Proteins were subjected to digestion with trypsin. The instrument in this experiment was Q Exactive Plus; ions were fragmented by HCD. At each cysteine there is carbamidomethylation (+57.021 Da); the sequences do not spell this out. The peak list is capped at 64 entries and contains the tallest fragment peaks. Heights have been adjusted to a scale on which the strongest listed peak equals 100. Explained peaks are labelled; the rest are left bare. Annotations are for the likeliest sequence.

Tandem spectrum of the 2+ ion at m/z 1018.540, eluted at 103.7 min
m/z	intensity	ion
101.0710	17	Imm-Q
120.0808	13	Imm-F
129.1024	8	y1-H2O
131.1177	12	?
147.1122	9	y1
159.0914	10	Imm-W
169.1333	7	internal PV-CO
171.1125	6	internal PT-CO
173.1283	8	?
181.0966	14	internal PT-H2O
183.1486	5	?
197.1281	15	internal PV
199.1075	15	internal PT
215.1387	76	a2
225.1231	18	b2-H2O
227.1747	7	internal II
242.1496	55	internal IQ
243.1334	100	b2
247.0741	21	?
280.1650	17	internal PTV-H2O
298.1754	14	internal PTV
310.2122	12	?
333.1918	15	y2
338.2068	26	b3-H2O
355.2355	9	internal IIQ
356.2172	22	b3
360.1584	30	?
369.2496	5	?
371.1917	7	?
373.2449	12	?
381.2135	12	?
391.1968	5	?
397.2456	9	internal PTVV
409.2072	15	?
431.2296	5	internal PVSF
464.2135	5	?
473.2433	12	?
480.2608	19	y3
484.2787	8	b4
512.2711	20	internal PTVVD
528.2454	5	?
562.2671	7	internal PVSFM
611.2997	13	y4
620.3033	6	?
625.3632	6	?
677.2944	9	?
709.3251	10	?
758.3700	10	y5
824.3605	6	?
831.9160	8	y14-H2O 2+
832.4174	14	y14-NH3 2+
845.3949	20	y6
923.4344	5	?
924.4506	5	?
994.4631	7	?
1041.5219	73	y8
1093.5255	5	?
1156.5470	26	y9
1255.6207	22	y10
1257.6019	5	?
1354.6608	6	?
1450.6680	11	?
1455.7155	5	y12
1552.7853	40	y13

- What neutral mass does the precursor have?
  2035.065 Da, obtained as 2 × (m/z − 1.00728).

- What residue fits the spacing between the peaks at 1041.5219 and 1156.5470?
  For a gap of 115.0251, the match is aspartate (D), with residue mass 115.0269.

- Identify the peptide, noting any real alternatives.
  EIIQPTVVDPVSFMFWK
Estimated confidence: probable, 90%

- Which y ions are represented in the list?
  y1, y2, y3, y4, y5, y6, y8, y9, y10, y12 and y13.